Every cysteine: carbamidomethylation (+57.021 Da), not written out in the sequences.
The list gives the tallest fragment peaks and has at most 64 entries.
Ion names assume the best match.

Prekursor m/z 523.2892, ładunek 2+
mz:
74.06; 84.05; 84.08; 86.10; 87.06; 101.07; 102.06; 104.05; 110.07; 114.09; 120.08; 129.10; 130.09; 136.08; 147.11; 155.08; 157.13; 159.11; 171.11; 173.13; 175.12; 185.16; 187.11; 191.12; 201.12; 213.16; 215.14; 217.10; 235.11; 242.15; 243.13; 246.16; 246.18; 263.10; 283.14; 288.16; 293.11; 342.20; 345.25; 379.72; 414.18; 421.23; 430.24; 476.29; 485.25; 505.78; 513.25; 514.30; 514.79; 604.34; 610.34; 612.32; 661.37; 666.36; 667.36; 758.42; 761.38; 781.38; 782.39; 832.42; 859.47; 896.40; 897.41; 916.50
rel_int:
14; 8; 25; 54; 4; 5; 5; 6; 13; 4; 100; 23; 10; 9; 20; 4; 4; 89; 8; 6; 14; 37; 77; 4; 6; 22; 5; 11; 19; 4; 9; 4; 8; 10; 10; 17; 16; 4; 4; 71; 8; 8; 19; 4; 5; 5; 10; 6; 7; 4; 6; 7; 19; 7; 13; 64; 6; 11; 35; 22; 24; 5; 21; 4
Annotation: 74.06: Imm-T, 84.05: Imm-Q-NH3, 84.08: Imm-K-NH3, 101.07: Imm-Q, 104.05: Imm-M, 129.10: y1-H2O, 130.09: y1-NH3, 147.11: y1, 155.08: internal-PG, 159.11: a2, 173.13: internal-VT-CO, 187.11: b2, 201.12: internal-VT, 246.18: y2, 283.14: internal-PGQ, 288.16: b3, 345.25: y3, 379.72: y7++, 414.18: internal-PGQM, 421.23: y8-H2O++, 430.24: y8++, 476.29: y4, 513.25: internal-PGQMV, 604.34: y5, 612.32: internal-PGQMVV, 661.37: y6, 758.42: y7, 782.39: b8-H2O, 859.47: y8
Putative IDs: {"SVTPGQMVVK": "99%"}
Mods: none; Chemical formula: C45H80N12O14S; Calculated monoisotopic mass: 1044.5638 Da; Precursor mass error: +0.1 ppm; Share of listed intensity explained: 56%; Backbone bonds with an ion: 8 of 9; Source protein: Signal recognition particle protein (ffh, A0ABX6EHS4); Residues: 67-76

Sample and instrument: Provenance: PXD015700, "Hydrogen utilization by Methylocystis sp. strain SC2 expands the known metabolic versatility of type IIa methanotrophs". Derived from Methylocystis hydrogenophila. Sample conditions: strain: SC2; material: cells. The proteins had been digested by trypsin. Acquired on Q Exactive.